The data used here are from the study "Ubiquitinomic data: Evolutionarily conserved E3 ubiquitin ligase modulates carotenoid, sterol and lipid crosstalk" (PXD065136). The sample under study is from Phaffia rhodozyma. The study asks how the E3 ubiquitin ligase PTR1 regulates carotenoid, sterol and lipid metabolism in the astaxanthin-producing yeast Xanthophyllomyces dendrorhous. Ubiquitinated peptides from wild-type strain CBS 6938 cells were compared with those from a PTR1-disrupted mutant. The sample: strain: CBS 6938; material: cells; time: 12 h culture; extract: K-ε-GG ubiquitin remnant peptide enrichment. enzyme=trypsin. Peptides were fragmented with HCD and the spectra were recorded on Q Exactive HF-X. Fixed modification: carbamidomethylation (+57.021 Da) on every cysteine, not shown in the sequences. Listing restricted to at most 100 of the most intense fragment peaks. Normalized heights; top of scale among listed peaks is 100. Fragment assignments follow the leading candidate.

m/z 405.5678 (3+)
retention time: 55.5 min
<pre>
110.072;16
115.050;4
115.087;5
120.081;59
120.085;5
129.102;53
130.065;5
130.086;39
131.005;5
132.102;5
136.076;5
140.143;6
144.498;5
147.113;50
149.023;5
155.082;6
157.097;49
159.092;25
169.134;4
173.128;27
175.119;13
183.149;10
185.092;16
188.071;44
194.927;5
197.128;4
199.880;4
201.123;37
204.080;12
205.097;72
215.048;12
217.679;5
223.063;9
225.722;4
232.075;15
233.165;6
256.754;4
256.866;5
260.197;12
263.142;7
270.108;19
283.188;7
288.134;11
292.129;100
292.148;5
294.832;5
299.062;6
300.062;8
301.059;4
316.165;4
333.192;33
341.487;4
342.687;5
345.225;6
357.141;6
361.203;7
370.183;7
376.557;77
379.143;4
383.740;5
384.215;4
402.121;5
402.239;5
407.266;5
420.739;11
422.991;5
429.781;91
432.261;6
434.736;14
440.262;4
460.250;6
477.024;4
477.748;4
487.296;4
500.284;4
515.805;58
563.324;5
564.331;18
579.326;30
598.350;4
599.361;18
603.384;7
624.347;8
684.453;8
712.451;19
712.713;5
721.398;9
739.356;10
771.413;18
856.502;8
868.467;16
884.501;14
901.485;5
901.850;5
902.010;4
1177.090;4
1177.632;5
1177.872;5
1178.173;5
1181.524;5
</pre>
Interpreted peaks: 429.781 (y(7)^2), 376.557 (y(10)^3), 120.081 (imm. F), 515.805 (y(9)^2), 129.102 (y(1)-H2O), 147.113 (y(1)), 157.097 (a(2)), 130.086 (y(1)-NH3), 270.108 (int(PGD)), 564.331 (y(10)^2), 185.092 (b(2)), 260.197 (y(2)), 603.384 (y(5)), 357.141 (b(4)), 407.266 (y(3)), 487.296 (y(8)^2)
Top candidate: SPGDVRPVFLK (0.99)
Calculated monoisotopic mass: 1213.6819 Da
Share of listed intensity explained: 38%
Bonds covered: 8 of 10
Protein match: Exosomal 3'-5' exoribonuclease complex, subunit Rrp41 and related exoribonucleases (A0A0F7SKA9)
Protein's organism: Phaffia rhodozyma
Order not fixed by the main ion series: V5-R6, P7-V8